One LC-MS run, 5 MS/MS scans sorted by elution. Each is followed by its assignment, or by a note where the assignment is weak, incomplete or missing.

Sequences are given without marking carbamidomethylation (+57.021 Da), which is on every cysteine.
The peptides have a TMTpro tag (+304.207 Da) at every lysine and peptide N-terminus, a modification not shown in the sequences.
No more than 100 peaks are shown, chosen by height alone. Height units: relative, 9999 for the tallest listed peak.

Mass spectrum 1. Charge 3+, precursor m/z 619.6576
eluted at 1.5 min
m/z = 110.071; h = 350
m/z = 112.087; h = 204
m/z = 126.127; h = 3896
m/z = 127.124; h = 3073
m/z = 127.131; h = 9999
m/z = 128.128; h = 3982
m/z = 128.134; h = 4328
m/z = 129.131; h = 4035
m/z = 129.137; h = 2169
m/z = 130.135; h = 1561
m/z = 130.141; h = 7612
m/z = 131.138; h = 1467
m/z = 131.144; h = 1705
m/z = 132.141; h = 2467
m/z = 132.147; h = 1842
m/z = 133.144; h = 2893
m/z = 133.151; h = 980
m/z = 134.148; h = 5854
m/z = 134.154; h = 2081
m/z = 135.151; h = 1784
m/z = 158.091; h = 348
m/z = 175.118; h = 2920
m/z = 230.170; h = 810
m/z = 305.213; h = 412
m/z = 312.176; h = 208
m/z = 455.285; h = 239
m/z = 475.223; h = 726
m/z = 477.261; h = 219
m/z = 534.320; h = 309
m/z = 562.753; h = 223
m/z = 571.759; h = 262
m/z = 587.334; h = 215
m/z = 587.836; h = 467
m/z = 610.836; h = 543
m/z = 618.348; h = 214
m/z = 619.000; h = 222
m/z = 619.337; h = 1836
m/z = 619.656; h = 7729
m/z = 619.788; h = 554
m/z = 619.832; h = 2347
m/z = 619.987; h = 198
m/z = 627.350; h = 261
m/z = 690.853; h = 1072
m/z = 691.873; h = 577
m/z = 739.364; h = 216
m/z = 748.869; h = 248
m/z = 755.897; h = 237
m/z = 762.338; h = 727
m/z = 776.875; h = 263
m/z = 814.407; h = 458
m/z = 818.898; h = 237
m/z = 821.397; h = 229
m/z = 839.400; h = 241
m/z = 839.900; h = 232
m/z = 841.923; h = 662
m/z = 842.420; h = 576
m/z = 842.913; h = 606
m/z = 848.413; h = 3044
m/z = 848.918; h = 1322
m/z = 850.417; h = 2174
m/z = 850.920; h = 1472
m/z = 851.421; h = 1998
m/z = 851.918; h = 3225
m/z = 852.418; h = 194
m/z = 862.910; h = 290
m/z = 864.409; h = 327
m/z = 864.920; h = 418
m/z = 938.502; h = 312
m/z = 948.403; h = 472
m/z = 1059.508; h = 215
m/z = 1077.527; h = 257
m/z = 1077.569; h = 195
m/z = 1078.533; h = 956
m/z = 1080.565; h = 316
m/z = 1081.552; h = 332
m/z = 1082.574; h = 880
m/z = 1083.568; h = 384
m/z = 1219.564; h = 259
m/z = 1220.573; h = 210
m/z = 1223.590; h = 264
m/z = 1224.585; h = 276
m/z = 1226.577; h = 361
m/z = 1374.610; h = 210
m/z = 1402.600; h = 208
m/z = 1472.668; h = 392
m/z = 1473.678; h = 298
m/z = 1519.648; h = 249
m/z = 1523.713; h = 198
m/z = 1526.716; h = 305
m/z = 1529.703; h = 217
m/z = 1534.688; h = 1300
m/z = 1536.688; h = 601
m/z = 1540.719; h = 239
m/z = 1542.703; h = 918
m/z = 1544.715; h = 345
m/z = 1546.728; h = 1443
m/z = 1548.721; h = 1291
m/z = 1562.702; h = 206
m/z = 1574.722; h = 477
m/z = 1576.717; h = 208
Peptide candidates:
- GDKGETGEQGDR	secure, 99%
Elemental formula: C63[13C]14H127N19[15N]4O29
Protein match: Collagen alpha-1(I) chain (COL1A1, P02452)
Peak annotations: y1 (175.118), y4 (475.223), y7 (762.338), y9 (948.403), y10++ (690.853), b2 (477.261), b3++ (455.285), b7++ (627.350), b8++ (691.873), b9++ (755.897), b11++ (841.923), y1-NH3 (158.091), y11-H2O++ (739.364), parent+++ (619.656), imm R-NH3 (112.087), whole tag (305.213), reporter ion (126.127), reporter ion (127.124), reporter ion (127.131), reporter ion (128.128), reporter ion (128.134), reporter ion (129.131), reporter ion (129.137), reporter ion (130.135), reporter ion (130.141), reporter ion (131.138), reporter ion (131.144), reporter ion (132.141), reporter ion (132.147), reporter ion (133.144), reporter ion (133.151), reporter ion (134.148), reporter ion (134.154), reporter ion (135.151), parent+++ iso1 (619.987), b11++ iso1 (842.420)

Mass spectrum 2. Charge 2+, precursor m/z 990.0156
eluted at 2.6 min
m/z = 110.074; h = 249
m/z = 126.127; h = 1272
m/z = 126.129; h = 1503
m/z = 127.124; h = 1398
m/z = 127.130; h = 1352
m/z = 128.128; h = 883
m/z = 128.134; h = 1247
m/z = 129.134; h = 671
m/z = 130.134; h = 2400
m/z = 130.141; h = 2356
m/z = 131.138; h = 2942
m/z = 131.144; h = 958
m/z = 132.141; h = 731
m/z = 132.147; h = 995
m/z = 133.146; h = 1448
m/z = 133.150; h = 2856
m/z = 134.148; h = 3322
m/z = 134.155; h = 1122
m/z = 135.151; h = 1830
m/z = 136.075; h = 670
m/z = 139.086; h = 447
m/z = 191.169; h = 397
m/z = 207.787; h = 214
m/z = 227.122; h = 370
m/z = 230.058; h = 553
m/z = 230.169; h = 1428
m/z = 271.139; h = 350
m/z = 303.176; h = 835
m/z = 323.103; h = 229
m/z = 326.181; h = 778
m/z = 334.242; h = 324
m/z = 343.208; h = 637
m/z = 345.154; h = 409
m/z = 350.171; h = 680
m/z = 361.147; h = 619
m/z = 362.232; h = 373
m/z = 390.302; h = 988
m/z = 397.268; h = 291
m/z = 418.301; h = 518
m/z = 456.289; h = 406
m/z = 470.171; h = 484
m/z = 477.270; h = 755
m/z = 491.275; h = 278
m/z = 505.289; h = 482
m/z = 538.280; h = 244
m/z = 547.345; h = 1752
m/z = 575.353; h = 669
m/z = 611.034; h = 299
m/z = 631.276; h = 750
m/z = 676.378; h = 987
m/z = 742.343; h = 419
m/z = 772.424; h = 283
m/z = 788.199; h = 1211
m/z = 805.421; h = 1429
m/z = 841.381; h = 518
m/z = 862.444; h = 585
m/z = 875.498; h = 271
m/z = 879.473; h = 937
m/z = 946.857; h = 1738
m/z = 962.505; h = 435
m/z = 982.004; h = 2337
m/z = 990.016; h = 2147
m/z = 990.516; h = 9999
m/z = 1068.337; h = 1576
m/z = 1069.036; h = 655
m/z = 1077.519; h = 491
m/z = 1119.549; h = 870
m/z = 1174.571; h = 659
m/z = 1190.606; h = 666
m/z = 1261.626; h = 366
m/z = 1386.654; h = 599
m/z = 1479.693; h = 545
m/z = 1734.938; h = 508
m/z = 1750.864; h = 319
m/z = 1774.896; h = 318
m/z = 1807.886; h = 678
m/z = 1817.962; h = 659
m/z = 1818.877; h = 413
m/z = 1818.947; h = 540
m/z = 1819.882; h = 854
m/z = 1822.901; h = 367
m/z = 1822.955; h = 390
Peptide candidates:
- GQGATAAQQGGYEIPAR	probable, 90%
Elemental formula: C78[13C]7H136N24[15N]2O28
Protein match: Kinesin light chain 4 (KLC4, Q9NSK0)
Peak annotations: y3 (343.208), y4 (456.289), y7 (805.421), y8 (862.444), b1 (362.232), y3-NH3 (326.181), b6-H2O (772.424), a1 (334.242), parent++ (990.016), imm Y (136.075), reporter ion (126.127), reporter ion (126.129), reporter ion (127.124), reporter ion (127.130), reporter ion (128.128), reporter ion (128.134), reporter ion (129.134), reporter ion (130.134), reporter ion (130.141), reporter ion (131.138), reporter ion (131.144), reporter ion (132.141), reporter ion (132.147), reporter ion (133.146), reporter ion (133.150), reporter ion (134.148), reporter ion (134.155), reporter ion (135.151)

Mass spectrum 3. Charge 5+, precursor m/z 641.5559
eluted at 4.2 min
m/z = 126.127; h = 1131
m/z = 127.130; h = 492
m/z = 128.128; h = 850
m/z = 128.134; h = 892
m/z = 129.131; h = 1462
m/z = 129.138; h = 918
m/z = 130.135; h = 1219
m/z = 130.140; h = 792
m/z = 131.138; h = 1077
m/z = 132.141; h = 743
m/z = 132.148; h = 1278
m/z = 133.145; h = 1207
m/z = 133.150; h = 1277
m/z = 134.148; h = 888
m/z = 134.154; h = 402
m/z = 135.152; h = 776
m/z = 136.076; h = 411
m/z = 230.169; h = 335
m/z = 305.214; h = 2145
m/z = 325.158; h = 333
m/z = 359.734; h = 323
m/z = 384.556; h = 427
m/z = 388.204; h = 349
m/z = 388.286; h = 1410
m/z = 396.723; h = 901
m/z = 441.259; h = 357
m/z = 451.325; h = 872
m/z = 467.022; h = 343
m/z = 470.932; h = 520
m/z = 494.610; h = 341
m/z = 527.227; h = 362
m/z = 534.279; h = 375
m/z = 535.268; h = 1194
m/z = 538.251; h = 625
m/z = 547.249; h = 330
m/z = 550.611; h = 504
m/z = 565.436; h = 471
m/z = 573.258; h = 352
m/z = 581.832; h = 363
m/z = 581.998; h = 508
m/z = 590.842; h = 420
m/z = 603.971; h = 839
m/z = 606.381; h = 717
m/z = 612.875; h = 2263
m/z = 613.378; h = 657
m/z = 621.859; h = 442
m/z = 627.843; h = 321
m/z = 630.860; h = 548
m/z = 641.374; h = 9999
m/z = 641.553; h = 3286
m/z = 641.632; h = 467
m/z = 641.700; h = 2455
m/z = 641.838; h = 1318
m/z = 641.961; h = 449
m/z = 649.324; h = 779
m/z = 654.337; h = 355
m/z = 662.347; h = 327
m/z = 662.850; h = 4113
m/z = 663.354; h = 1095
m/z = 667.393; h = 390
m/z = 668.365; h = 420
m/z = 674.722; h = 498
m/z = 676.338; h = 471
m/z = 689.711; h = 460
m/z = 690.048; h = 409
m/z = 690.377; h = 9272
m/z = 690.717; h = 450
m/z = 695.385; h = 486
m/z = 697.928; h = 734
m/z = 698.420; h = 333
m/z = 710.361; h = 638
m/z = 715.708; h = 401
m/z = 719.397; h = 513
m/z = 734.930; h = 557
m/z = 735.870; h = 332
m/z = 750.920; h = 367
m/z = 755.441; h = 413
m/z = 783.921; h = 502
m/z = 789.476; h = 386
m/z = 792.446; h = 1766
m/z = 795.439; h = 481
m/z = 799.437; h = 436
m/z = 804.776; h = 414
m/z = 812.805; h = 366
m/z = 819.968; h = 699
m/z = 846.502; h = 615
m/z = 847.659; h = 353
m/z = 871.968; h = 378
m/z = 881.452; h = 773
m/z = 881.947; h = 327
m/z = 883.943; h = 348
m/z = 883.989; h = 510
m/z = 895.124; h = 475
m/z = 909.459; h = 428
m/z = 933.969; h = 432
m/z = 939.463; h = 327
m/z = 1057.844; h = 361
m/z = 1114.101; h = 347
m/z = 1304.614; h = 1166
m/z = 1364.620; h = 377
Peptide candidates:
- NDDDQKIEQDGIKPEDK	secure, 99%
Elemental formula: C113[13C]28H231N27[15N]8O47
Protein match: Neuromodulin (GAP43, P17677)
Peak annotations: y1 (451.325), y3 (695.385), y4 (792.446), y4++ (396.723), y5++ (612.875), y7++ (697.928), y8++ (755.441), y10++ (883.989), b2 (534.279), b6++ (662.850), b7++ (719.397), b8++ (783.921), b11++ (933.969), b13+++ (804.776), y4-NH3++ (388.204), b6-NH3++ (654.337), parent^5 (641.553), internal DQKI (789.476), whole tag (305.214), reporter ion (126.127), reporter ion (127.130), reporter ion (128.128), reporter ion (128.134), reporter ion (129.131), reporter ion (129.138), reporter ion (130.135), reporter ion (130.140), reporter ion (131.138), reporter ion (132.141), reporter ion (132.148), reporter ion (133.145), reporter ion (133.150), reporter ion (134.148), reporter ion (134.154), reporter ion (135.152), y5++ iso1 (613.378), b6++ iso1 (663.354)

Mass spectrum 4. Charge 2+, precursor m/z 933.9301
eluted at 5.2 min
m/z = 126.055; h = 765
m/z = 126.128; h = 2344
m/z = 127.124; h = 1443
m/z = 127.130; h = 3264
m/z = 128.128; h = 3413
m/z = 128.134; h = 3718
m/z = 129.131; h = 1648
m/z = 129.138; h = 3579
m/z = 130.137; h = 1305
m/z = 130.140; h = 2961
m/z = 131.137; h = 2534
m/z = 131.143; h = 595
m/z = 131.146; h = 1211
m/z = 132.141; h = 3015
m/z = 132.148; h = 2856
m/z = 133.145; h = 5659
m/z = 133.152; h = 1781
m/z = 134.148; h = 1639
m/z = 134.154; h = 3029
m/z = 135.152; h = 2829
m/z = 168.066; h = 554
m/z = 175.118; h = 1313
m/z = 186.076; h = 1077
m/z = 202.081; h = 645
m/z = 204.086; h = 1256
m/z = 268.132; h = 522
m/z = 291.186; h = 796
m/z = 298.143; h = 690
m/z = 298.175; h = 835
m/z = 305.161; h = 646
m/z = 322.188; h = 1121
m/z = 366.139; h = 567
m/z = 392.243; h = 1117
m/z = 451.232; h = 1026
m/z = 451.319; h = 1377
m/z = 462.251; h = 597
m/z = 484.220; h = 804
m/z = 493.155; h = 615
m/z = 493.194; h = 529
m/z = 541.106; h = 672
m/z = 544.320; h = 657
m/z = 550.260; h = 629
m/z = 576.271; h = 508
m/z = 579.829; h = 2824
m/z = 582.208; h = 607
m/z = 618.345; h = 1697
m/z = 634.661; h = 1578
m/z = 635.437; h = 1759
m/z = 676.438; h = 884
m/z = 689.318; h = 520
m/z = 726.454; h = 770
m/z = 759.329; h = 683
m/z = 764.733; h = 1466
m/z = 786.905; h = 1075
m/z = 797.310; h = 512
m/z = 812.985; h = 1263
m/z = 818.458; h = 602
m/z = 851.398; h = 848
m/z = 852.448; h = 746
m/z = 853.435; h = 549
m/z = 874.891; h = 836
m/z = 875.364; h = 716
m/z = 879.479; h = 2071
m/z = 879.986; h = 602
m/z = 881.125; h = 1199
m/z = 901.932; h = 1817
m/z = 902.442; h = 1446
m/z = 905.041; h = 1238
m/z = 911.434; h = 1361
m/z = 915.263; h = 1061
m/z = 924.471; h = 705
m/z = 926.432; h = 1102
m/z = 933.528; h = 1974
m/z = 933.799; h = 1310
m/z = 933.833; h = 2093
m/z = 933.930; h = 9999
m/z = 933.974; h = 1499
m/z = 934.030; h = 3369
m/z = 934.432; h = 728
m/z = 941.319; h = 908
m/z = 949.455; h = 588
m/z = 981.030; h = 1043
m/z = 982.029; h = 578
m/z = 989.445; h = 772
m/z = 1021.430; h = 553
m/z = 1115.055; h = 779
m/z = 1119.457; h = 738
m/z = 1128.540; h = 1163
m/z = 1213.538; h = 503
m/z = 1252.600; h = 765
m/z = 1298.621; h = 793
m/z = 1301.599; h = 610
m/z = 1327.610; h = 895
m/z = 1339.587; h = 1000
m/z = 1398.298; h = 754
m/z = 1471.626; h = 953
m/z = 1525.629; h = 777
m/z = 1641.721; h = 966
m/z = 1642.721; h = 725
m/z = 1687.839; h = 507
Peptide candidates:
- DM[Oxidation]SISNTTMDEFR	uncertain, 45%
- DMSISNTTM[Oxidation]DEFR	uncertain, 45%
The doubt is over which residue is modified.
Protein match: Cullin-3 (CUL3, Q13618)
Peak annotations (top candidate): y1 (175.118), y2 (322.188), y3 (451.232), y10 (1213.538), b9 (1301.599), y2-NH3 (305.161), a1 (392.243), parent-CH4SO++ (901.932), parent++ (933.930), reporter ion (126.128), reporter ion (127.124), reporter ion (127.130), reporter ion (128.128), reporter ion (128.134), reporter ion (129.131), reporter ion (129.138), reporter ion (130.137), reporter ion (130.140), reporter ion (131.137), reporter ion (131.143), reporter ion (131.146), reporter ion (132.141), reporter ion (132.148), reporter ion (133.145), reporter ion (133.152), reporter ion (134.148), reporter ion (134.154), reporter ion (135.152), parent++ iso1 (934.432)

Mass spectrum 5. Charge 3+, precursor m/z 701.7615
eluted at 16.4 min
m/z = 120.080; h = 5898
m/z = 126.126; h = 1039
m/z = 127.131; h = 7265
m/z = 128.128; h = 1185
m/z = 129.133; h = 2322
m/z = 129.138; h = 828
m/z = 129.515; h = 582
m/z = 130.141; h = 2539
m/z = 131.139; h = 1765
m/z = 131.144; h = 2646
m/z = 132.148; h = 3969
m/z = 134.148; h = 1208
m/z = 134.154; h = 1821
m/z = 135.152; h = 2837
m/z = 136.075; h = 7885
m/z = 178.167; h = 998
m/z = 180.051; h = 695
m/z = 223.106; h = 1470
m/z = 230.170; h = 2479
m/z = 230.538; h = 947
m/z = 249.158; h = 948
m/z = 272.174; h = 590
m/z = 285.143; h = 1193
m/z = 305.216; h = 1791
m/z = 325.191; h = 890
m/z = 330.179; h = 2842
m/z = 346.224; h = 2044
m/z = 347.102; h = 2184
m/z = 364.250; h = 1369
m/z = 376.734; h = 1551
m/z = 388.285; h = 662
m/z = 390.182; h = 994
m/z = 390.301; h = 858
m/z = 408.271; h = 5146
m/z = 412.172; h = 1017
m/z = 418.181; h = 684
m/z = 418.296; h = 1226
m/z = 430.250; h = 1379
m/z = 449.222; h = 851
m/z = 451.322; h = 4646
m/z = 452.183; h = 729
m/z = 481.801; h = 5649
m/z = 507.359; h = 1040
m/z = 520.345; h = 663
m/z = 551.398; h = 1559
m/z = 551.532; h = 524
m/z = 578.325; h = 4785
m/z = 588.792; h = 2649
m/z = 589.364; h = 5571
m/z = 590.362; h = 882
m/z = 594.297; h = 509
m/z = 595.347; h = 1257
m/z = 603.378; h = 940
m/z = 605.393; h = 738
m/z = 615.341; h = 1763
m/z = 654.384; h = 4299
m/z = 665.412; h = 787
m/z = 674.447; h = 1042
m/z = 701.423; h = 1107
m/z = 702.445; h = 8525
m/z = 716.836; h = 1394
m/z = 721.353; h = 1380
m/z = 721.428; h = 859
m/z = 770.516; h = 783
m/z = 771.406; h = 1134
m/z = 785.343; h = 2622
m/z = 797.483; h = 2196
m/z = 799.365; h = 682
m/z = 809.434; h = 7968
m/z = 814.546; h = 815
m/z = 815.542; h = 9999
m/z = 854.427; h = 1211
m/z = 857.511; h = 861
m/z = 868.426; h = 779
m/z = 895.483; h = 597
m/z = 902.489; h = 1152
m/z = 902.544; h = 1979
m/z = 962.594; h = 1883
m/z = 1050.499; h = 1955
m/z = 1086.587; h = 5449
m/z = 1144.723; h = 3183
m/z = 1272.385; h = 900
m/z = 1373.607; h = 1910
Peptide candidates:
- IGNLLFLSYLDVK	secure, 99%
Elemental formula: C88[13C]14H165N17[15N]4O25
Protein match: Volume-regulated anion channel subunit LRRC8C (LRRC8C, Q8TDW0)
Peak annotations: y1 (451.322), y3 (665.412), b1 (418.296), b3 (589.364), b5 (815.542), b6 (962.594), b8-H2O (1144.723), a1 (390.301), imm F (120.080), imm Y (136.075), whole tag (305.216), reporter ion (126.126), reporter ion (127.131), reporter ion (128.128), reporter ion (129.133), reporter ion (129.138), reporter ion (130.141), reporter ion (131.139), reporter ion (131.144), reporter ion (132.148), reporter ion (134.148), reporter ion (134.154), reporter ion (135.152), b3 iso1 (590.362)

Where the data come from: Taxon: Homo sapiens. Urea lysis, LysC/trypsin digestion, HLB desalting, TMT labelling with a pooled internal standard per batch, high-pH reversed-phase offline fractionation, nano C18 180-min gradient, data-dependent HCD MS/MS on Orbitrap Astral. The sample: run type: fraction series; material: spinal cord tissue; extract: high-pH reversed-phase peptide fraction; fraction: 54. Proteins were proteolysed with trypsin. The measurements used Orbitrap Astral as the mass spectrometer and HCD for fragmentation.